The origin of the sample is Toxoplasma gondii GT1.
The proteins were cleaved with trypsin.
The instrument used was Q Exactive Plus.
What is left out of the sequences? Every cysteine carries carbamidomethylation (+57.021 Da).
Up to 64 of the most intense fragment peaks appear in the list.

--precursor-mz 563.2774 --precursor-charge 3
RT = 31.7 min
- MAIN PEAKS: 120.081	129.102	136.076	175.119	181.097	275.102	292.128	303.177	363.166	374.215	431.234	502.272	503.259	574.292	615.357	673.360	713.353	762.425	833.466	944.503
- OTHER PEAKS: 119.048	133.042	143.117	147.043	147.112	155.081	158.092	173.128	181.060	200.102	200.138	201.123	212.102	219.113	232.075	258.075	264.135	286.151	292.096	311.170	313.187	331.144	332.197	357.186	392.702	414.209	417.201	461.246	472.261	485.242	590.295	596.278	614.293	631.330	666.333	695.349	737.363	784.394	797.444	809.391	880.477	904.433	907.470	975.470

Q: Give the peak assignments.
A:
Imm-C(cam)	133.042
y1-NH3	158.092
y1	175.119
y2-NH3	286.151
y2	303.177
internal AAVA	313.187
internal ACV	331.144
y3-NH3	357.186
y3	374.215
y7 2+	417.201
y4-H2O	485.242
y4	503.259
y5	574.292
b7-H2O	596.278
b7	614.293
y6	673.360
b8-H2O	695.349
b8	713.353
b9	784.394
y8	904.433
y9	975.470

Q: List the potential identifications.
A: AGSQQAAVAACVAEAQR [99%]
Further peaks fit a co-eluting peptide: YQAFLAQQR (2+, m/z 562.80): b2 292.128, b3 363.166, y3 431.234, y4 502.272, y5 615.357, y6 762.425, y7 833.466